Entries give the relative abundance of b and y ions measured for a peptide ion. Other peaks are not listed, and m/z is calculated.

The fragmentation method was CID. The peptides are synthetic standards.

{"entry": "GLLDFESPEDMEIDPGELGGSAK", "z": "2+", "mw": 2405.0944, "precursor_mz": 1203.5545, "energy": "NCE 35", "mass": [362.203, 399.224, 419.225, 522.272, 532.309, 546.292, 652.314, 661.352, 675.335, 718.373, 762.367, 774.348, 815.426, 822.875, 859.420, 866.391, 930.453, 988.462, 1004.446, 1043.537, 1061.960, 1103.489, 1118.502, 1172.579, 1234.530, 1303.620, 1363.572, 1418.647, 1476.656, 1547.689, 1591.683, 1644.742, 1688.736, 1731.774, 1745.757, 1860.817, 1874.800, 1987.884], "h": [1, 1, 4, 1, 6, 2, 1, 1, 5, 2, 9, 1, 100, 3, 1, 3, 42, 3, 6, 12, 1, 7, 2, 15, 5, 11, 8, 6, 22, 1, 46, 38, 1, 22, 1, 4, 3, 2], "ann": ["y(4)", "b(4)", "y(5)", "y(11)(2+)", "y(6)", "b(5)", "y(13)(2+)", "y(7)", "b(6)", "y(8)", "b(7)", "y(15)(2+)", "y(9)", "y(16)(2+)", "b(8)", "y(17)(2+)", "y(10)", "b(9)", "y(19)(2+)", "y(11)", "y(20)(2+)", "b(10)", "y(21)(2+)", "y(12)", "b(11)", "y(13)", "b(12)", "y(14)", "b(13)", "y(15)", "b(14)", "y(16)", "b(15)", "y(17)", "b(16)", "y(18)", "b(17)", "b(18)"]}

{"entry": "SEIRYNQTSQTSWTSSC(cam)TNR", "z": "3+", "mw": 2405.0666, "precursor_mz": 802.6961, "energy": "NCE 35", "mass": [275.624, 289.162, 319.140, 325.169, 330.166, 362.656, 382.190, 390.210, 413.180, 446.220, 486.267, 496.743, 506.219, 549.735, 550.240, 600.259, 604.289, 637.272, 649.330, 654.813, 664.288, 698.329, 707.804, 724.304, 758.328, 763.373, 791.368, 822.358, 825.352, 841.892, 879.379, 885.408, 891.432, 928.924, 960.911, 992.480, 1011.431, 1038.961, 1059.463, 1079.512, 1095.503, 1098.463, 1160.025, 1199.511, 1207.570, 1308.618, 1327.570, 1395.650, 1414.602, 1515.649, 1581.729, 1643.708, 1682.777], "h": [1, 3, 1, 1, 1, 1, 1, 7, 1, 1, 4, 6, 7, 2, 21, 4, 8, 42, 4, 35, 5, 23, 6, 68, 15, 6, 100, 2, 81, 50, 4, 21, 10, 15, 3, 10, 41, 2, 5, 9, 4, 26, 1, 12, 7, 5, 3, 7, 1, 1, 1, 1, 1], "ann": ["y(4)(2+)", "y(2)", "y(5)(2+)", "b(5)(2+)", "b(3)", "y(6)(2+)", "b(6)(2+)", "y(3)", "y(7)(2+)", "b(7)(2+)", "b(4)", "b(8)(2+)", "y(8)(2+)", "y(9)(2+)", "y(4)", "y(10)(2+)", "b(10)(2+)", "y(5)", "b(5)", "b(11)(2+)", "y(11)(2+)", "b(12)(2+)", "y(12)(2+)", "y(6)", "y(13)(2+)", "b(6)", "b(13)(2+)", "y(14)(2+)", "y(7)", "b(14)(2+)", "y(15)(2+)", "b(15)(2+)", "b(7)", "b(16)(2+)", "y(16)(2+)", "b(8)", "y(8)", "y(17)(2+)", "b(18)(2+)", "b(9)", "y(18)(2+)", "y(9)", "y(19)(2+)", "y(10)", "b(10)", "b(11)", "y(11)", "b(12)", "y(12)", "y(13)", "b(13)", "y(14)", "b(14)"]}

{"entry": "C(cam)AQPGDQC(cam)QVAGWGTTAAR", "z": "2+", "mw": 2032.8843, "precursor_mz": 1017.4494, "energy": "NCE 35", "mass": [317.193, 360.134, 418.241, 457.186, 495.262, 514.208, 519.289, 559.291, 576.310, 629.235, 639.306, 703.336, 757.293, 760.849, 762.389, 789.360, 819.411, 837.886, 890.448, 901.916, 917.324, 937.434, 989.516, 1045.383, 1117.575, 1144.451, 1215.488, 1272.510, 1277.606, 1405.664, 1458.589, 1515.610, 1520.691, 1577.713, 1616.658, 1674.765, 1717.706, 1788.743, 1802.824, 1859.780, 1873.861], "h": [1, 8, 2, 1, 1, 2, 2, 1, 25, 6, 3, 2, 7, 1, 7, 2, 26, 100, 26, 13, 4, 1, 19, 4, 3, 12, 13, 3, 6, 10, 14, 3, 2, 1, 1, 31, 2, 3, 1, 2, 1], "ann": ["y(3)", "b(3)", "y(4)", "b(4)", "y(10)(2+)", "b(5)", "y(5)", "y(11)(2+)", "y(6)", "b(6)", "y(12)(2+)", "y(13)(2+)", "b(7)", "y(14)(2+)", "y(7)", "y(15)(2+)", "y(8)", "y(16)(2+)", "y(9)", "y(17)(2+)", "b(8)", "y(18)(2+)", "y(10)", "b(9)", "y(11)", "b(10)", "b(11)", "b(12)", "y(12)", "y(13)", "b(13)", "b(14)", "y(14)", "y(15)", "b(15)", "y(16)", "b(16)", "b(17)", "y(17)", "b(18)", "y(18)"]}

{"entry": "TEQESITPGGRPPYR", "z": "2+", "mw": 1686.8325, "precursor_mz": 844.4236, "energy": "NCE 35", "mass": [338.182, 359.156, 401.720, 435.235, 450.246, 488.199, 500.770, 532.288, 557.312, 575.231, 578.783, 600.828, 627.310, 665.349, 675.836, 688.315, 688.389, 729.378, 745.410, 757.368, 789.362, 793.900, 802.432, 886.415, 899.485, 943.437, 1000.458, 1000.532, 1113.616, 1156.559, 1200.648, 1253.612, 1329.691, 1457.750, 1513.728], "h": [1, 5, 1, 4, 12, 7, 8, 100, 11, 4, 7, 91, 1, 6, 1, 4, 4, 68, 5, 2, 7, 10, 8, 1, 33, 1, 11, 11, 4, 73, 4, 1, 2, 1, 25], "ann": ["y(2)", "b(3)", "y(7)(2+)", "y(3)", "y(8)(2+)", "b(4)", "y(9)(2+)", "y(4)", "y(10)(2+)", "b(5)", "b(11)(2+)", "y(11)(2+)", "b(12)(2+)", "y(12)(2+)", "b(13)(2+)", "b(6)", "y(5)", "y(13)(2+)", "y(6)", "b(14)(2+)", "b(7)", "y(14)(2+)", "y(7)", "b(8)", "y(8)", "b(9)", "b(10)", "y(9)", "y(10)", "b(11)", "y(11)", "b(12)", "y(12)", "y(13)", "b(14)"]}

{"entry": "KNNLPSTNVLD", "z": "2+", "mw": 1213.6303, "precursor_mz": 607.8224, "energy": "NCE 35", "mass": [243.145, 247.129, 284.166, 346.197, 357.188, 435.227, 460.240, 470.272, 484.762, 541.304, 561.288, 567.325, 648.320, 654.357, 745.373, 755.405, 858.457, 869.448, 968.516, 972.500, 1081.600, 1086.543], "h": [2, 15, 1, 1, 2, 2, 3, 89, 23, 75, 2, 5, 2, 2, 100, 6, 3, 5, 49, 1, 1, 1], "ann": ["b(2)", "y(2)", "b(5)(2+)", "y(3)", "b(3)", "b(8)(2+)", "y(4)", "b(4)", "b(9)(2+)", "b(10)(2+)", "y(5)", "b(5)", "y(6)", "b(6)", "y(7)", "b(7)", "y(8)", "b(8)", "b(9)", "y(9)", "b(10)", "y(10)"]}